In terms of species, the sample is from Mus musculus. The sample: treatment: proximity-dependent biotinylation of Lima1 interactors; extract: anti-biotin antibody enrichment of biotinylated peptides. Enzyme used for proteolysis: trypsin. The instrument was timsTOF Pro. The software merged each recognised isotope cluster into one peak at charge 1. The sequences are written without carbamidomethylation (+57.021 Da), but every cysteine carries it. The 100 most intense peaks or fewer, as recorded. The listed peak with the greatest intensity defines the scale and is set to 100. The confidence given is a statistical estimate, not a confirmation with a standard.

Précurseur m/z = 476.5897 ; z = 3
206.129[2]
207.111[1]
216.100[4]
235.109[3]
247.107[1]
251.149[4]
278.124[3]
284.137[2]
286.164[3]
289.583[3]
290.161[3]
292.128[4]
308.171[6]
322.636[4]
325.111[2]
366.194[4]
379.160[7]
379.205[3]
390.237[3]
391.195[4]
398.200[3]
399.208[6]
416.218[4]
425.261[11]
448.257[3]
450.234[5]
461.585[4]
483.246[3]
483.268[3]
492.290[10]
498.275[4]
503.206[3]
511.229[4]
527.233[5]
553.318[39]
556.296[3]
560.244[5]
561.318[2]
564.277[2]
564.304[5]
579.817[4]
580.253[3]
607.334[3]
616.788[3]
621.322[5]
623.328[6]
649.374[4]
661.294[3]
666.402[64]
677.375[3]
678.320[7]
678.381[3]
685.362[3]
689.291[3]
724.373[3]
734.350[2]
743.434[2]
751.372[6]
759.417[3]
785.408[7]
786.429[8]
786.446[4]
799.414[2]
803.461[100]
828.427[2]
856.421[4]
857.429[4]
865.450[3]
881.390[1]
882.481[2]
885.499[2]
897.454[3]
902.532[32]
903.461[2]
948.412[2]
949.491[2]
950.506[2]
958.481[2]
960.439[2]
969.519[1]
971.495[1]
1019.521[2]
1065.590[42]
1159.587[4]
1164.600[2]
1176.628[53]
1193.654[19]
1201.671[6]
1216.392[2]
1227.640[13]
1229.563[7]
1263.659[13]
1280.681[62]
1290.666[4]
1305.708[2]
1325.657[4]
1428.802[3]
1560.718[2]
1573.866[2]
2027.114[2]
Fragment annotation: 803.46 (y6), 666.40 (y5), 1280.68 (y10), 1176.63 (y9-NH3), 1065.59 (y8), 553.32 (y4), 902.53 (y7), 1193.65 (y9), 1263.66 (y10-NH3), 425.26 (y3), 492.29 (internal HLQI), 786.43 (y6-NH3), 379.16 (internal SQY), 251.15 (internal HL), 649.37 (y5-NH3), 857.43 (b7-H2O), 391.20 (internal QYV), 292.13 (internal QY), 216.10 (internal SQ), 235.11 (b2), 379.21 (internal HLQ), 885.50 (y7-NH3), 207.11 (a2)
Proposed sequence: FSQYVHLQIHR
Conf.: very strong
Modifications: none; Formula: C66H98N20O16; Mass error: +0.2 ppm; Intensity explained: 65%; Bonds covered: 8 of 10; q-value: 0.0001